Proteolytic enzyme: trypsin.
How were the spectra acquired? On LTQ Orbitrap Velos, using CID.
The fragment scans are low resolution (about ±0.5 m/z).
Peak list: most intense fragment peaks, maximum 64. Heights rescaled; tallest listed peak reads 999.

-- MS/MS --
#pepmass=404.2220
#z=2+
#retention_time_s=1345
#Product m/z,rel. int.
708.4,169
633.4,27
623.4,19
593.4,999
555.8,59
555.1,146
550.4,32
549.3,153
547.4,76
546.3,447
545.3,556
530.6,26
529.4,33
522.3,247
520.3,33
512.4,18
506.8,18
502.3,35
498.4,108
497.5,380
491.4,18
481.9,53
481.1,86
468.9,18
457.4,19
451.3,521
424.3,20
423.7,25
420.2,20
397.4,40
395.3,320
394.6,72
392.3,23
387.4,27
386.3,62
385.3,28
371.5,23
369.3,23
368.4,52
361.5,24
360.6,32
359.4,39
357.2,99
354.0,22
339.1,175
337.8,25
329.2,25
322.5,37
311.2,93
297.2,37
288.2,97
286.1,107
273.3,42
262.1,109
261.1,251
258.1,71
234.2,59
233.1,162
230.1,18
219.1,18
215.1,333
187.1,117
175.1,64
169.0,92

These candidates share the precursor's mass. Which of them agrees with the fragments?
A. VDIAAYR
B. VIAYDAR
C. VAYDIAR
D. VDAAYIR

Answer: D
Totals of matched b and y ions: 7 for A, 5 for B, 4 for C and 13 for D.

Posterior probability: 0.99
Interpreted peaks:
y5: 593.4
y3: 451.3
b2: 215.1
precursor-H2O^2: 395.3
y4: 522.3
b4-H2O: 339.1
y6: 708.4
a2: 187.1
b3: 286.1
b4: 357.2
y2: 288.2
a3: 258.1
y1: 175.1
y5^2: 297.2
b5-H2O: 502.3
b5: 520.3
b6: 633.4
a4: 329.2